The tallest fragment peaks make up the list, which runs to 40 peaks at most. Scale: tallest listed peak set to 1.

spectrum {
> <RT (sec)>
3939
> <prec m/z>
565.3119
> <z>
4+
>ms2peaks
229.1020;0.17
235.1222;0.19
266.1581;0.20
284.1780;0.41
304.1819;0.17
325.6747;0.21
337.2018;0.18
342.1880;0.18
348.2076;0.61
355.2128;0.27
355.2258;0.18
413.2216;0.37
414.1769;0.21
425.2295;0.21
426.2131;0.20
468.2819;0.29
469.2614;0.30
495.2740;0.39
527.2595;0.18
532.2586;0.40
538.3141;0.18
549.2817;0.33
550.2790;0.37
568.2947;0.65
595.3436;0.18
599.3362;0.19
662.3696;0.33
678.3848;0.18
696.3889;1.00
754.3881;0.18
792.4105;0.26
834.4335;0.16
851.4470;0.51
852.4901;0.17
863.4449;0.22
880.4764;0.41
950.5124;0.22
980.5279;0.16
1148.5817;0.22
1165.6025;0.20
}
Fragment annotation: {"y2 +HK": 284.1780, "y3 +A": 355.2128, "y5 +ML": 599.3362, "y6 +P": 696.3889, "y9 +VGQ": 980.5279, "b5": 549.2817, "b6 +I": 662.3696, "b8 +FA": 880.4764, "b11 +IGD": 1165.6025, "y3-18": 337.2018, "b5-17": 532.2586, "b7-17": 792.4105, "b8-17": 863.4449, "b11-17": 1148.5817, "int. PML": 342.1880, "int. PHI": 348.2076, "int. PMLA": 413.2216, "int. HIFA": 469.2614, "int. PHIF": 495.2740}
Candidates:
#1 TNVPHIFAIGDIVGQPMLAHK	fairly confident
Modified residues: none; Elemental formula: C103H164N28O27S; Explained intensity: 56%; Cleavages seen: 9 of 20; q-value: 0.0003

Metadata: Proteins were cut into peptides with trypsin.